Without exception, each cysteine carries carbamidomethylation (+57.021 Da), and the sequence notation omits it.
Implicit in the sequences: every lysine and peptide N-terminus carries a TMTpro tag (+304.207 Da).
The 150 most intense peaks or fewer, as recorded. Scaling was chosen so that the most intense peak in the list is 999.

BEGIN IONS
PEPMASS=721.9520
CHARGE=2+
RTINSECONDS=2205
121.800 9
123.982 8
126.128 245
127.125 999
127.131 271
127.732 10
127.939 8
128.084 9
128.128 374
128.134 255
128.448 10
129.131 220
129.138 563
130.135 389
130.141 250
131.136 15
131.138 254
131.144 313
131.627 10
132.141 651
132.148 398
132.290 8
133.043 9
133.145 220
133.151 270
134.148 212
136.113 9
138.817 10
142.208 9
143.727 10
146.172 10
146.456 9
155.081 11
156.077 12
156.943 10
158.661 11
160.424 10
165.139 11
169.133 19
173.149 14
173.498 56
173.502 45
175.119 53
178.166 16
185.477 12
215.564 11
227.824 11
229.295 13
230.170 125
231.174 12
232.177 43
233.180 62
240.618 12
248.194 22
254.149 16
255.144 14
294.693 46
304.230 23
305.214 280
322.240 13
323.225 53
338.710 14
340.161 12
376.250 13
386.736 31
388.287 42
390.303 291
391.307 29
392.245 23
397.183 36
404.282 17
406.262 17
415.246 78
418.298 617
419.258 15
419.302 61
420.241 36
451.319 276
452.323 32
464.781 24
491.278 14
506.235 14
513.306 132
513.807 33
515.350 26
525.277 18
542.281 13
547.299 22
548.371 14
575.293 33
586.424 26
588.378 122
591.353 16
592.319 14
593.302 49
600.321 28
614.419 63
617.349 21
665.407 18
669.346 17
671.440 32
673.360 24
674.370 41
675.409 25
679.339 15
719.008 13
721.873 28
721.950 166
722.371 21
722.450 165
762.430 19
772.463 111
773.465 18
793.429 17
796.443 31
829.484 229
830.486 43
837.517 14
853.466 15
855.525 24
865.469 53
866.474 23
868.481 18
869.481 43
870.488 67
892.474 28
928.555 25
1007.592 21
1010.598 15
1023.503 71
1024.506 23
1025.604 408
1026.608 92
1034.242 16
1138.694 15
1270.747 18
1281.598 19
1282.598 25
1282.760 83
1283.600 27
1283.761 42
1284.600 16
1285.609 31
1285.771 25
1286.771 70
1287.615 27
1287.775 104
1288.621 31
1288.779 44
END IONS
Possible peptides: {"LPVGPSHK": "confident"}
PTMs: only the fixed ones
Theoretical neutral mass: 1441.8902 Da
Mass error: -0.5 ppm
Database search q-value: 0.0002
Species: Rattus norvegicus
Order not shown by the fragments: none
Ion assignments:
ion	m/z
y1	451.319
y2	588.378
y3	675.409
y4	772.463
y4(2+)	386.736
y5	829.484
y5(2+)	415.246
y6	928.555
y6(2+)	464.781
y7	1025.604
y7(2+)	513.306
b1	418.298
b2	515.350
b3	614.419
b4	671.440
b6	855.525
y7-18	1007.592
b6-18	837.517
a1	390.303
a3	586.424
prec(2+)	721.950
internal-GP	155.081
internal-PVG	254.149
internal-PVGPSH	575.293
intact tag	305.214
tag reporter	126.128
tag reporter	127.125
tag reporter	127.131
tag reporter	128.128
tag reporter	128.134
tag reporter	129.131
tag reporter	129.138
tag reporter	130.135
tag reporter	130.141
tag reporter	131.136
tag reporter	131.138
tag reporter	131.144
tag reporter	132.141
tag reporter	132.148
tag reporter	133.145
tag reporter	133.151
tag reporter	134.148
a1 13C	391.307
b1 13C	419.302
y1 13C	452.323
y7(2+) 13C	513.807
prec(2+) 13C	722.450
y4 13C	773.465
y5 13C	830.486
y7 13C	1026.608

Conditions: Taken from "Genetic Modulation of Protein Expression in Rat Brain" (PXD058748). Sample source (organism): Rattus norvegicus. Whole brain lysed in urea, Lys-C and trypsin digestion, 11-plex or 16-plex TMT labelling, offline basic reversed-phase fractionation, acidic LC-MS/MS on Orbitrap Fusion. The sample: material: whole brain. Digest: trypsin. Fragmentation was carried out by HCD, with Orbitrap Fusion as the instrument.